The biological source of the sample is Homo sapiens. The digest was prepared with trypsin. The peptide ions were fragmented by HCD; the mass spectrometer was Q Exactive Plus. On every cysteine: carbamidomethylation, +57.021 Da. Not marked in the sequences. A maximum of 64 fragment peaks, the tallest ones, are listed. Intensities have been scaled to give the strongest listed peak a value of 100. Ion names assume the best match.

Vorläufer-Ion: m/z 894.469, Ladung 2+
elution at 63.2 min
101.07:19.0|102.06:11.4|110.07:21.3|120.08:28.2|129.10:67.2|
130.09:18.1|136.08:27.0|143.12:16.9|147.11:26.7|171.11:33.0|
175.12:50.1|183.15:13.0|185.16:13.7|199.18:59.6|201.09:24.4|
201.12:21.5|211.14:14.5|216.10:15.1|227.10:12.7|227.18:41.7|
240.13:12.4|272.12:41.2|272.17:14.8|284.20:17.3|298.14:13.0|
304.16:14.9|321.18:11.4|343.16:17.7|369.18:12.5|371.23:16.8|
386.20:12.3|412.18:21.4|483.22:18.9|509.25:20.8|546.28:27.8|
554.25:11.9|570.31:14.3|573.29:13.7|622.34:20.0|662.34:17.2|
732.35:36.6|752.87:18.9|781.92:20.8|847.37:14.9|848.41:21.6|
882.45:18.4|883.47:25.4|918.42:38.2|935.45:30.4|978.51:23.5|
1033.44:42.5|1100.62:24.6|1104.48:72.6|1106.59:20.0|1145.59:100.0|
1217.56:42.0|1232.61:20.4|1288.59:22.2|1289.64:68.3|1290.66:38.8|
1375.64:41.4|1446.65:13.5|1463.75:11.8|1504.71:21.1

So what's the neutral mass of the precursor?
Multiplying (m/z − 1.00728) by 2 gives a neutral mass of 1786.923 Da.

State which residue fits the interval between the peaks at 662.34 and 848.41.
The spacing of 186.07 matches tryptophan (W), whose residue mass is 186.08.

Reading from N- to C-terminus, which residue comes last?
Arginine, i.e. R.

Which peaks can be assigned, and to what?
* 175.12 = y1+ +R
* 662.34 = y5+
* 848.41 = y6+ +W
* 935.45 = y7+ +S
* 1145.59 = y9+ +PL
* 573.29 = y9++
* 1232.61 = y10+ +S
* 1289.64 = y11+ +G
* 1504.71 = y13+ +SQ
* 752.87 = y13++
* 171.11 = b2+ +GL
* 284.20 = b3+ +L
* 371.23 = b4+ +S
* 918.42 = y7-NH3+
* 143.12 = a2+
* 386.20 = internal-LSQG
* 101.07 = imm. Q
* 102.06 = imm. E

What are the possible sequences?
GLLSQGSPLSWEETKR
P(correct): 0.99